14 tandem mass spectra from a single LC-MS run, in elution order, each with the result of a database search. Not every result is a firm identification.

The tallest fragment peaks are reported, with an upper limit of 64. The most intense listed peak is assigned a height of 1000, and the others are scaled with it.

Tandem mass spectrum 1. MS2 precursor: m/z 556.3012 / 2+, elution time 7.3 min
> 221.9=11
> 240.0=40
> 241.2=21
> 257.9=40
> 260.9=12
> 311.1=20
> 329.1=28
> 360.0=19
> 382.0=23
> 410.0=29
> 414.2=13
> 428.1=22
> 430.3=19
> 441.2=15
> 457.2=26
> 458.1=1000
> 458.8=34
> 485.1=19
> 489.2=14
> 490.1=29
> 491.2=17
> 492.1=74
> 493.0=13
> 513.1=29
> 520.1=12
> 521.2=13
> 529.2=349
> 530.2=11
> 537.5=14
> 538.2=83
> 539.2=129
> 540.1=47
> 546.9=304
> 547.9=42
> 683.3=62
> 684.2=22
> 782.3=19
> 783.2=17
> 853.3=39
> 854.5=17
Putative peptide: EKAVGHEVNK isolated at M+1, very high, 99%
Elemental formula: C47H79N15O16
Calculated monoisotopic mass: 1109.5829 Da
Explained intensity: 24%
Fragment assignments:
360.0 → y3
489.2 → y4
683.3 → y6
853.3 → y8
257.9 → b2
329.1 → b3
428.1 → b4
240.0 → b2-H2O
311.1 → b3-H2O
410.0 → b4-H2O
457.2 → a5
546.9 → parent-H2O 2+
684.2 → y6 iso1

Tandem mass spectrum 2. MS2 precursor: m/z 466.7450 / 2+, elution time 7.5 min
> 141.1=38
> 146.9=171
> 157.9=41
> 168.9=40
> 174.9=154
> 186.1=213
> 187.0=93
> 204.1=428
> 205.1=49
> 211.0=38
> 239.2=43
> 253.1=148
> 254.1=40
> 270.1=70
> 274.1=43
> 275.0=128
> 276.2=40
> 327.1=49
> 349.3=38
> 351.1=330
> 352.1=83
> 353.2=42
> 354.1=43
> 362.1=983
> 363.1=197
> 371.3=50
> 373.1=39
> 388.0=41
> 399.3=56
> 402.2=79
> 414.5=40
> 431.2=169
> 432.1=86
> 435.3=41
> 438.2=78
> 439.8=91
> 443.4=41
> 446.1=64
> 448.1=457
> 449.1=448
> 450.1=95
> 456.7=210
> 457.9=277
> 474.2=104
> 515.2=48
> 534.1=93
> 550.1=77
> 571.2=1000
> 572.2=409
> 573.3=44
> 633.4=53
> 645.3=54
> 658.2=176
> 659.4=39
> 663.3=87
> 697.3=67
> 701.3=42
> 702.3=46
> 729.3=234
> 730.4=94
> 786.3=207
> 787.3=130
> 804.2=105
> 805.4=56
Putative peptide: LREGN(+0.98)SAGK, very high, 99%
Elemental formula: C37H65N13O15
Calculated monoisotopic mass: 931.4723 Da
Explained intensity: 58%
Fragment assignments:
146.9 → y1
204.1 → y2
275.0 → y3
362.1 → y4
534.1 → y6
663.3 → y7
270.1 → b2
571.2 → b5
658.2 → b6
729.3 → b7
786.3 → b8
186.1 → y2-H2O
253.1 → b2-NH3
438.2 → b4-H2O
371.3 → a3
701.3 → a7
457.9 → parent-H2O 2+
363.1 → y4 iso1
572.2 → b5 iso1
730.4 → b7 iso1
787.3 → b8 iso1

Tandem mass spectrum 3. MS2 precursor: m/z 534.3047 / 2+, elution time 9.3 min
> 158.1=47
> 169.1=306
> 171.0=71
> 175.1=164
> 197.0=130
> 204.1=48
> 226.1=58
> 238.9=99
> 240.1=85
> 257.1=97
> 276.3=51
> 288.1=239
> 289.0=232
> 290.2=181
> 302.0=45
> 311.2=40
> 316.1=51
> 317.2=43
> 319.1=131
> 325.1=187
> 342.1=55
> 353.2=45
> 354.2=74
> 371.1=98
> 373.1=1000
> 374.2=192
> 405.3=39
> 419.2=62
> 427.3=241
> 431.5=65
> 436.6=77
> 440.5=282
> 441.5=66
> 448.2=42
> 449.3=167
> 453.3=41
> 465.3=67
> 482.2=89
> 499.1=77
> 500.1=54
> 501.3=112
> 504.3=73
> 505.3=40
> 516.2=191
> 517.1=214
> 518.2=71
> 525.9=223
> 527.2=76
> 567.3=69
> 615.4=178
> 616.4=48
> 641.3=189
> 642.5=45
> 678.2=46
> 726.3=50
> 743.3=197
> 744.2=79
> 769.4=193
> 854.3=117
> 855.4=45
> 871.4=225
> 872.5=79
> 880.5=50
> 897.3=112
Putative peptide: not identified

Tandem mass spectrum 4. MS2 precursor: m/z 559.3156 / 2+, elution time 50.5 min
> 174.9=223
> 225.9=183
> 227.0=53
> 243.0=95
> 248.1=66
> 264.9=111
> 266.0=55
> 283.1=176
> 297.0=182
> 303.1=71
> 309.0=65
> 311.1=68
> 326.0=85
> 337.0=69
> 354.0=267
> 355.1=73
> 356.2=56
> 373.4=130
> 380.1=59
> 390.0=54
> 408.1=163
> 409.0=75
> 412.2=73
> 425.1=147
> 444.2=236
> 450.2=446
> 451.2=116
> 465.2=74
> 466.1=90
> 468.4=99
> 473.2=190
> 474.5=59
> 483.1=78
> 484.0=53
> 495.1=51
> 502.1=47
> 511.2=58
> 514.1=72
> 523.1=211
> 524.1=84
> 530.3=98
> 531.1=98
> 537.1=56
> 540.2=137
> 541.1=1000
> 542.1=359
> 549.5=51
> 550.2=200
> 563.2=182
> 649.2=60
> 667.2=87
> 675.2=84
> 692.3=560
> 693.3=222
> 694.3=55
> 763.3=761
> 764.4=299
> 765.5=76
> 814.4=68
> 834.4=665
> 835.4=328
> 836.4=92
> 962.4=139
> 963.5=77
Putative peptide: GPQAAEIFKR isolated at M+1, very high, 99%
Elemental formula: C50H81N15O14
Calculated monoisotopic mass: 1115.6087 Da
Explained intensity: 54%
Fragment assignments:
174.9 → y1
303.1 → y2
450.2 → y3
563.2 → y4
692.3 → y5
763.3 → y6
834.4 → y7
962.4 → y8
530.3 → y9 2+
283.1 → b3
354.0 → b4
425.1 → b5
667.2 → b7
814.4 → b8
264.9 → b3-H2O
337.0 → b4-NH3
408.1 → b5-NH3
537.1 → b6-NH3
649.2 → b7-H2O
326.0 → a4
355.1 → b4 iso1
451.2 → y3 iso1
693.3 → y5 iso1
764.4 → y6 iso1
835.4 → y7 iso1
963.5 → y8 iso1

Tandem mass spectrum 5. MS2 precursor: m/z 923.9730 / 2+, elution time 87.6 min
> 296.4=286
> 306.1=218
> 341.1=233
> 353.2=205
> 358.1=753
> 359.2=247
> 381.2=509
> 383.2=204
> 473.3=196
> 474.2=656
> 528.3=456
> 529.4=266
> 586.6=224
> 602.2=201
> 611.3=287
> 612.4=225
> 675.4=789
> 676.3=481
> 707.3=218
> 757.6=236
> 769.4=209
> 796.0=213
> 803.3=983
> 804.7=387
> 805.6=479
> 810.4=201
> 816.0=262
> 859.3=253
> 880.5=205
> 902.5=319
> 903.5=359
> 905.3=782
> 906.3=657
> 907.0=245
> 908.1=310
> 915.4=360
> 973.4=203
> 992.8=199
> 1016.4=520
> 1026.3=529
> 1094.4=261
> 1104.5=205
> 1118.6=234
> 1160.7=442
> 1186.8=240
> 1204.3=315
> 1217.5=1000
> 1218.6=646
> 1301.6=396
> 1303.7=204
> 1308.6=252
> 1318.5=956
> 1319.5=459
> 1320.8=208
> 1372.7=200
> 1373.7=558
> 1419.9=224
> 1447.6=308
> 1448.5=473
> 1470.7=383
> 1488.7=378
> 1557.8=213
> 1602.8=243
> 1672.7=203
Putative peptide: EIGVETGGSNVQFAVNPK isolated at M+1, high, 90%
Elemental formula: C80H128N22O28
Calculated monoisotopic mass: 1844.9268 Da
Explained intensity: 43%
Fragment assignments:
358.1 → y3
675.4 → y6
803.3 → y7
902.5 → y8
1016.4 → y9
1160.7 → y11
1217.5 → y12
1447.6 → y14
859.3 → y17 2+
1488.7 → b15
1602.8 → b16
341.1 → y3-NH3
381.2 → b4-H2O
611.3 → b6-H2O
1470.7 → b15-H2O
528.3 → y5 or b5
1318.5 → y13 or b13
915.4 → parent-NH3 2+
359.2 → y3 iso1
1218.6 → y12 iso1

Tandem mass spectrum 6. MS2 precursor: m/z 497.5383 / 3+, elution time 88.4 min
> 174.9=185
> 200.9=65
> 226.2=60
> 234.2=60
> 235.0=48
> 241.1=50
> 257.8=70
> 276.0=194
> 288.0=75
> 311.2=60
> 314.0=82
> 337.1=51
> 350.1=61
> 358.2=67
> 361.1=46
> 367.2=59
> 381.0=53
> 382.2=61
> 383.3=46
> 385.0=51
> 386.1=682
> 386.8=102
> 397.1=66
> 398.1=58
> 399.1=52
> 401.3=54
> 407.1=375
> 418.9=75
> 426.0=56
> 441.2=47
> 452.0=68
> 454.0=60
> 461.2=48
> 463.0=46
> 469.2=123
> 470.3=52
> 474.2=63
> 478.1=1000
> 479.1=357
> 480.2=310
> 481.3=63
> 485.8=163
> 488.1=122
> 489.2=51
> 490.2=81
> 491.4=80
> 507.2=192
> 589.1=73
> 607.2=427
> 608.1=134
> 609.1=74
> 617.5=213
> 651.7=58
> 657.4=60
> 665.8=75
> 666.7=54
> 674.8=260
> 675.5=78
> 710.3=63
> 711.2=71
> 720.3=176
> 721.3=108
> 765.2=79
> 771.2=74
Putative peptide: AADMTGADIEAMTR with a calcium ion in place of two protons (+37.947 Da); the site is not settled, high, 90%
Fragment assignments:
174.9 → y1
276.0 → y2
407.1 → y3
478.1 → y4
607.2 → y5
720.3 → y6
617.5 → y11 2+
674.8 → y12 2+
710.3 → y13 2+
490.2 → b5
386.1 → b8 2+
507.2 → b10 2+
479.1 → y4 iso1
721.3 → y6 iso1

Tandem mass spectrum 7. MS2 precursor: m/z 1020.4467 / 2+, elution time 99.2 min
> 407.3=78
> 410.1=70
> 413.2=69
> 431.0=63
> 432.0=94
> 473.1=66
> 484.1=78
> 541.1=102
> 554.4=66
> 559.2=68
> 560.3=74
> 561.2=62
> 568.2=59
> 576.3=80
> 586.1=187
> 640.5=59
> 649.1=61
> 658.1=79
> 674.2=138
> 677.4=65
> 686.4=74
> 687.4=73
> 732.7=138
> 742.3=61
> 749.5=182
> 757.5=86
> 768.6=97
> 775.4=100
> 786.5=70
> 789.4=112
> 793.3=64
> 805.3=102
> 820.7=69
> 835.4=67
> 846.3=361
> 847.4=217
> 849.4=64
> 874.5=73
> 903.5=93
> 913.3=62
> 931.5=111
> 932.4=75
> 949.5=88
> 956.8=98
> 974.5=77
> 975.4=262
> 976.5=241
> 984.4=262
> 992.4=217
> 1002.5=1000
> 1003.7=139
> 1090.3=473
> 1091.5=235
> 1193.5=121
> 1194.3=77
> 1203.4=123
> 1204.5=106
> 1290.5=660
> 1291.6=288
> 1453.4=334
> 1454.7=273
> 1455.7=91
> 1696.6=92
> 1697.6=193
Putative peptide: NDIGWYSLDEGDNQQER isolated at M+1, very high, 99%
Elemental formula: C85H123N25O34
Calculated monoisotopic mass: 2037.8664 Da
Explained intensity: 47%
Fragment assignments:
432.0 → y3
560.3 → y4
674.2 → y5
789.4 → y6
846.3 → y7
975.4 → y8
1090.3 → y9
1203.4 → y10
1290.5 → y11
1453.4 → y12
1696.6 → y14
586.1 → b5
749.5 → b6
949.5 → b8
1193.5 → b10
568.2 → b5-H2O
931.5 → b8-H2O
847.4 → y7 iso1
1091.5 → y9 iso1
1194.3 → b10 iso1
1204.5 → y10 iso1
1291.6 → y11 iso1

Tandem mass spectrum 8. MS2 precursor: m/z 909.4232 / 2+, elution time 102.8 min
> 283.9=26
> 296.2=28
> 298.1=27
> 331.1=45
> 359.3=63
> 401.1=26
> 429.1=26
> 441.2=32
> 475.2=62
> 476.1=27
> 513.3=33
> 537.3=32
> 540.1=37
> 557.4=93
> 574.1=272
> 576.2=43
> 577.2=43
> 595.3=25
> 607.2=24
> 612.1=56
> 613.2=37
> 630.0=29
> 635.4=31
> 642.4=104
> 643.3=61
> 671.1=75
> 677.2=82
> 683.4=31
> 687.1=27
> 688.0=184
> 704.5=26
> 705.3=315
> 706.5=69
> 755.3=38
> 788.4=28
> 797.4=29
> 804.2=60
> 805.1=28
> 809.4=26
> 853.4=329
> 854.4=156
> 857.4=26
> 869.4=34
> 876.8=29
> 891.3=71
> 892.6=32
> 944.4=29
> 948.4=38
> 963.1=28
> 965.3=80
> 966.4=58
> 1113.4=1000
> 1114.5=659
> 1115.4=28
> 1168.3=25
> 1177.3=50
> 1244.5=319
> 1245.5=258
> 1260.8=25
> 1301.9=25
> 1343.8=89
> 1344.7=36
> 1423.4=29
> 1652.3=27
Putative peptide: NECQVMPYPNPADIAR, high, 90%
Elemental formula: C77H120N22O25S2
Calculated monoisotopic mass: 1816.8236 Da
Explained intensity: 74%
Fragment assignments:
359.3 → y3
642.4 → y6
853.4 → y8
1113.4 → y10
557.4 → y10 2+
1244.5 → y11
1343.8 → y12
475.2 → b4
574.1 → b5
705.3 → b6
965.3 → b8
687.1 → b6-H2O
688.0 → b6-NH3
948.4 → b8-NH3
677.2 → a6
476.1 → b4 iso1
706.5 → b6 iso1
854.4 → y8 iso1
966.4 → b8 iso1
1114.5 → y10 iso1
1245.5 → y11 iso1

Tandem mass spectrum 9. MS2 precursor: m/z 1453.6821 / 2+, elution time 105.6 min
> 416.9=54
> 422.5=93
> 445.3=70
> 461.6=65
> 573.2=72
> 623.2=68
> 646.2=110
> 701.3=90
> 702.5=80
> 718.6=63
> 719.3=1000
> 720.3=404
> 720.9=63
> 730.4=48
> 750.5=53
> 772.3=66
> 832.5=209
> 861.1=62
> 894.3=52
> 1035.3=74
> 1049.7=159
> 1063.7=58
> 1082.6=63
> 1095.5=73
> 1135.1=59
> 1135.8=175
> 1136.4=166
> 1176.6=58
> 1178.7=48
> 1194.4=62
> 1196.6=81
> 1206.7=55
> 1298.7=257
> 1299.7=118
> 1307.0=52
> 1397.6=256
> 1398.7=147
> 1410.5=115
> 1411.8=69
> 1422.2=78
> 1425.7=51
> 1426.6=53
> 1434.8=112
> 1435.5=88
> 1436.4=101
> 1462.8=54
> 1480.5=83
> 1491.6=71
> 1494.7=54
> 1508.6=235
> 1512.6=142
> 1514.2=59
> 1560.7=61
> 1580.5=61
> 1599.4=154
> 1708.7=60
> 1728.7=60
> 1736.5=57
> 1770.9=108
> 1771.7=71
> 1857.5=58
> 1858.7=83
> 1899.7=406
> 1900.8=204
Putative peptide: ESAQVFDTKGNESDVYSSEIPAEFQK isolated at M+1, high, 85%
Elemental formula: C126H189N31O48
Calculated monoisotopic mass: 2904.3301 Da
Explained intensity: 56%
Fragment assignments:
422.5 → y3
719.3 → y6
832.5 → y7
1135.8 → y10
1298.7 → y11
1397.6 → y12
1512.6 → y13
1728.7 → y15
1899.7 → y17
1508.6 → b14
1770.9 → b16
701.3 → y6-H2O
1494.7 → y13-H2O
1491.6 → b14-NH3
1035.3 → a10
720.3 → y6 iso1
1299.7 → y11 iso1
1398.7 → y12 iso1
1771.7 → b16 iso1
1900.8 → y17 iso1

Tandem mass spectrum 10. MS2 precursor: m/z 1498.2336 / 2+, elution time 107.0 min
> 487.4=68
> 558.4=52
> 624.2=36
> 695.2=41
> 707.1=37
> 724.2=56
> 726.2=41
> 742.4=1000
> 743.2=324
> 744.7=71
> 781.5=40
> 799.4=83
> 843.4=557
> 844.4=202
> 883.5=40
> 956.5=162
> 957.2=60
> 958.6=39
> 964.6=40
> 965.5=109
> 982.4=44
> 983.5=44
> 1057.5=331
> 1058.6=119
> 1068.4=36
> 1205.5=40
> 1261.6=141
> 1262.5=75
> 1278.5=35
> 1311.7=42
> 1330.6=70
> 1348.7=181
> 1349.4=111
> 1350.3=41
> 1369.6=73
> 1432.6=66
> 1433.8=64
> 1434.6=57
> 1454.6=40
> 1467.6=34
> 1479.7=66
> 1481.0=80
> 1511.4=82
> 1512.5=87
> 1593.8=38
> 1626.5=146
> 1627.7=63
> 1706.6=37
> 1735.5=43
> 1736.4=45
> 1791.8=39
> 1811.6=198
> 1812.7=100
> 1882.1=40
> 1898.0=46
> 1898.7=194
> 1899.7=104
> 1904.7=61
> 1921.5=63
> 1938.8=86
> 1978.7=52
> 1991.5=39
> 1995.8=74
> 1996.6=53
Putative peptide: ALTAVQNNAVDSGQDYSGFTLTPSAQSPR, very high, 99%
Elemental formula: C127H199N37O47
Calculated monoisotopic mass: 2994.4319 Da
Explained intensity: 72%
Fragment assignments:
487.4 → y4
558.4 → y5
742.4 → y7
843.4 → y8
956.5 → y9
1057.5 → y10
1261.6 → y12
1348.7 → y13
1626.5 → y15
1811.6 → y17
1898.7 → y18
883.5 → b9
982.4 → b10
1369.6 → b14
1791.8 → b18
1938.8 → b19
724.2 → y7-H2O
1330.6 → y13-H2O
1995.8 → y19-H2O
964.6 → b10-H2O
965.5 → b10-NH3
1467.6 → b15-NH3
743.2 → y7 iso1
844.4 → y8 iso1
1058.6 → y10 iso1
1262.5 → y12 iso1
1627.7 → y15 iso1
1812.7 → y17 iso1
1899.7 → y18 iso1
1996.6 → y19-H2O iso1

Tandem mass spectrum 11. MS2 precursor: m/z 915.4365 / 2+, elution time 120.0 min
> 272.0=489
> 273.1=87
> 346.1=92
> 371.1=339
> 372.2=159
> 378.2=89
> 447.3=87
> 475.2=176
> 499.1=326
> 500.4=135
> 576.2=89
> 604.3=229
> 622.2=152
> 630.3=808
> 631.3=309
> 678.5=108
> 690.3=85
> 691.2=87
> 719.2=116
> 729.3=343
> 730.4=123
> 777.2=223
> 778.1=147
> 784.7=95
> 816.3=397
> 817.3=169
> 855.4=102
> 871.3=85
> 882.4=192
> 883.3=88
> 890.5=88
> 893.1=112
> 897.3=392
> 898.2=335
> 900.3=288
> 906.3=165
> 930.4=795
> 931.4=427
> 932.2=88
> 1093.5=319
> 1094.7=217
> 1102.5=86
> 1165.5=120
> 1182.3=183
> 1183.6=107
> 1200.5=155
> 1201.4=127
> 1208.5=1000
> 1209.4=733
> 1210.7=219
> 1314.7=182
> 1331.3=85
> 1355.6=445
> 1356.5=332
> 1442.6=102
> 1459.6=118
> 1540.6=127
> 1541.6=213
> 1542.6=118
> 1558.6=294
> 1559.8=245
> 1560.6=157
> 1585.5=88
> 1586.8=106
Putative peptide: LMTEFN(+0.98)YNSVMQVPR, high, 95%
Elemental formula: C80H124N20O25S2
Calculated monoisotopic mass: 1828.8488 Da
Explained intensity: 73%
Fragment assignments:
272.0 → y2
371.1 → y3
499.1 → y4
630.3 → y5
729.3 → y6
816.3 → y7
930.4 → y8
1093.5 → y9
1208.5 → y10
1355.6 → y11
678.5 → y11 2+
346.1 → b3
475.2 → b4
622.2 → b5
900.3 → b7
1200.5 → b10
1459.6 → b12
1558.6 → b13
604.3 → b5-H2O
719.2 → b6-H2O
882.4 → b7-H2O
1442.6 → b12-NH3
1540.6 → b13-H2O
1541.6 → b13-NH3
906.3 → parent-H2O 2+
631.3 → y5 iso1
730.4 → y6 iso1
817.3 → y7 iso1
931.4 → y8 iso1
1094.7 → y9 iso1
1201.4 → b10 iso1
1209.4 → y10 iso1
1356.5 → y11 iso1
1542.6 → b13-NH3 iso1
1559.8 → b13 iso1

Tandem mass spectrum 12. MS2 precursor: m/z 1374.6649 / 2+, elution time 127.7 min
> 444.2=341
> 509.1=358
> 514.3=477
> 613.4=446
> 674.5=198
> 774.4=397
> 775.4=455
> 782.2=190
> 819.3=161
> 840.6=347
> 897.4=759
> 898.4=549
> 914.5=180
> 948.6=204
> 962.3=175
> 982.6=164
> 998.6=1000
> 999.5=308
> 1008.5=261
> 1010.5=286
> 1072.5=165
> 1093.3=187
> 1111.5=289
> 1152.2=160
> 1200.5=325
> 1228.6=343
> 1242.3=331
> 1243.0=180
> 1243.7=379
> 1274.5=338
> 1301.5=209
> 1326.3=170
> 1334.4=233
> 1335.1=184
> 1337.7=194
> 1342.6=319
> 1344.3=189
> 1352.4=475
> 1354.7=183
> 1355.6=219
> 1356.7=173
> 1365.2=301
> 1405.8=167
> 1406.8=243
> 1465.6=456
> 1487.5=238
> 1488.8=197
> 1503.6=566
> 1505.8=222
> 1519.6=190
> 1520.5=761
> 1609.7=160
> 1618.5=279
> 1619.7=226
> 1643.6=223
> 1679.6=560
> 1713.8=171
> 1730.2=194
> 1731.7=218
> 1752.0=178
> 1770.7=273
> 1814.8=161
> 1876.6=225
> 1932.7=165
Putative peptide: EAGGIVSDFTGGHNYMLTGN(+0.98)IVAGNPR, low, 55%; else EAGGIVSDFTGGHNYMLTGNIVAGNPR isolated at M+1, very low, 10%; else EAGGIVSDFTGGHNYMLTGNIVAGN(+0.98)PR, very low, 5%
Fragment assignments, assuming the first:
514.3 → y5
613.4 → y6
1243.7 → y12
1406.8 → y13
1010.5 → y19 2+
1111.5 → y21 2+
1274.5 → y25 2+
1228.6 → b13
1342.6 → b14
1505.8 → b15
982.6 → y10-NH3
1152.2 → y22-H2O 2+
1731.7 → b17-H2O
1365.2 → parent-H2O 2+

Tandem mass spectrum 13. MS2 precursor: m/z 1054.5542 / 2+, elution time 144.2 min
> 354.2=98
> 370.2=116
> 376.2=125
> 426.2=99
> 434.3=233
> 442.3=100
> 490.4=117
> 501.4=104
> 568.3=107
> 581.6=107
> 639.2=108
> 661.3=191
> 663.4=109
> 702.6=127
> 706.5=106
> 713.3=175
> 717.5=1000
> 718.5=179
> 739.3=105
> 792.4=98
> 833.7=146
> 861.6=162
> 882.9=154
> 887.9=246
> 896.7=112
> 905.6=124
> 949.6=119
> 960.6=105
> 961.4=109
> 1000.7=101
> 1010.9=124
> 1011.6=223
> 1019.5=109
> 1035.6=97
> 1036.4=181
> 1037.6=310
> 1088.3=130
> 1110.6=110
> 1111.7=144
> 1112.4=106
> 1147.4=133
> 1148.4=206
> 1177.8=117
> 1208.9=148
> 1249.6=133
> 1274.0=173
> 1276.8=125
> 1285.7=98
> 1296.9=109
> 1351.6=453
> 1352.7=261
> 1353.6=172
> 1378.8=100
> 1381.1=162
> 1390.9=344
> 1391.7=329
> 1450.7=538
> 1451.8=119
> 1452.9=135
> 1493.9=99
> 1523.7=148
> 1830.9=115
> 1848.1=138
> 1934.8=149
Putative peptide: SFVPLIVGFGC(+57.02)NVPSVMGAR isolated at M+1, high, 90%
Elemental formula: C95H151N25O25S2
Calculated monoisotopic mass: 2106.0754 Da
Explained intensity: 36%
Fragment assignments:
434.3 → y4
717.5 → y7
1147.4 → y11
1351.6 → y13
1450.7 → y14
1010.9 → y19 2+
960.6 → b9
1177.8 → b11
1390.9 → b13
718.5 → y7 iso1
1352.7 → y13 iso1
1391.7 → b13 iso1
1451.8 → y14 iso1

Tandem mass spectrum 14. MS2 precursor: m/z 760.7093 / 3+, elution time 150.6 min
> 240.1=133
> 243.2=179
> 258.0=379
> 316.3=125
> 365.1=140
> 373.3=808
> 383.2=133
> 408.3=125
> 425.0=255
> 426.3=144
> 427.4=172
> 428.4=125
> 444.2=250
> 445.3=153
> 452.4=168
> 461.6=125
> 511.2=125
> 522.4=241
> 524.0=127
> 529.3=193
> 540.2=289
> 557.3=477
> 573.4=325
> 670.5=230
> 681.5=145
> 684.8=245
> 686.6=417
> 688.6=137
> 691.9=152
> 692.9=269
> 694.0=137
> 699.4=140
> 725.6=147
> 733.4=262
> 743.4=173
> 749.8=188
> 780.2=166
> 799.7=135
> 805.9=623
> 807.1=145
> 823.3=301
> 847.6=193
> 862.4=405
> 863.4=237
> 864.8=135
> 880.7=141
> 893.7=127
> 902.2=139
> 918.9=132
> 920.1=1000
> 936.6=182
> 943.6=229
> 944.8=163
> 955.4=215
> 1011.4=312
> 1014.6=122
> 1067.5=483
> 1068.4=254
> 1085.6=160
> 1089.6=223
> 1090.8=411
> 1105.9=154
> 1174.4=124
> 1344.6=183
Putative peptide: ADEQILDIGDASAQELAEILK + a potassium ion in place of a proton (+37.956 Da) (site open), high, 90%
Fragment assignments:
373.3 → y3
573.4 → y5
686.6 → y6
408.3 → y7 2+
943.6 → y8
1014.6 → y9
1344.6 → y13
805.9 → y15 2+
862.4 → y16 2+
918.9 → y17 2+
316.3 → b3
444.2 → b4
557.3 → b5
670.5 → b6
823.3 → b7
936.6 → b8
733.4 → b14 2+
1011.4 → b19 2+
1067.5 → b20 2+
243.2 → y2-NH3
540.2 → b5-NH3
529.3 → a5
944.8 → y8 iso1

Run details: This sample is of Escherichia coli origin. The study compares the proteome of Escherichia coli in exponential growth in LB with cells that were suddenly shifted to carbon-free M9 salts for 4 hours. Each condition has two biological replicates, analysed label-free. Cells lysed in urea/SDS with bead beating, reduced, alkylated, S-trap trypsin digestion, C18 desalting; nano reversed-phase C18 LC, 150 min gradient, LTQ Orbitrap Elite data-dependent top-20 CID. Enzymatic digestion was performed using trypsin. Acquired on LTQ Orbitrap Elite with CID. Fragment tolerance: 0.5 m/z.